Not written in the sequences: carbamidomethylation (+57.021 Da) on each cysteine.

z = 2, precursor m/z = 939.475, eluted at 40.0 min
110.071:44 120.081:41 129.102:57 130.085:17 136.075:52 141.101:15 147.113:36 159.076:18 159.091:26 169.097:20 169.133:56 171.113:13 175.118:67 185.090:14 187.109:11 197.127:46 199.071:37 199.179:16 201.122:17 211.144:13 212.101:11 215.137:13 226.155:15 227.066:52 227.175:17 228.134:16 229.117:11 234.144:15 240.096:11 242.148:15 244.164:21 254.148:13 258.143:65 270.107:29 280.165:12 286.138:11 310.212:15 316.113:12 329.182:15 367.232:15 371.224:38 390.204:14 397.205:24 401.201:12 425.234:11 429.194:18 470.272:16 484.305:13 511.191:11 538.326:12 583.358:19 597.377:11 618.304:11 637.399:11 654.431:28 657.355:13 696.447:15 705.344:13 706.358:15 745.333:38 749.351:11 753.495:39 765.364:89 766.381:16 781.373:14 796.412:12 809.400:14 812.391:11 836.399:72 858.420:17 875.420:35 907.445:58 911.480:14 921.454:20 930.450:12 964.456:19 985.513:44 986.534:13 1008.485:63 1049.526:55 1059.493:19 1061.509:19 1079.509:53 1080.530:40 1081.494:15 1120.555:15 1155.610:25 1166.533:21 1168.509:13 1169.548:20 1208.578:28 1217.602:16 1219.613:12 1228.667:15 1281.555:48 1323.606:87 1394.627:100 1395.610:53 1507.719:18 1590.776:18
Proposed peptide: SAVLLADEATAAPMFTNR
Match confidence: 99%
Other contenders: none close
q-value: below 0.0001; From protein: A-kinase anchor protein 13 (Akap13, E9Q394); Location: 1839-1856; Organism: Mus musculus; Observed mass: 1876.935 Da; Order taken from the database: S1-A2, P13-F15, T16-N17
What each peak is: 1394.627: y13, 765.364: y6, 1323.606: y12, 836.399: y7, 175.118: y1, 258.143: b3, 1008.485: y9, 907.445: y8, 1079.509: y10, 120.081: imm. F, 371.224: b4, 1208.578: y11, 1061.509: y10-H2O, 1507.719: y14, 159.076: b2, 429.194: internal LADE, 390.204: y3, 484.305: b5, 930.450: precursor-H2O 2+, 316.113: internal ADE

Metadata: The biological material was derived from Mus musculus. Sample conditions: strain: Hepa 1-6 syngeneic tumor; material: tumor tissue, formalin-fixed paraffin-embedded. For digestion, trypsin was used. Data acquired on Orbitrap Exploris 480.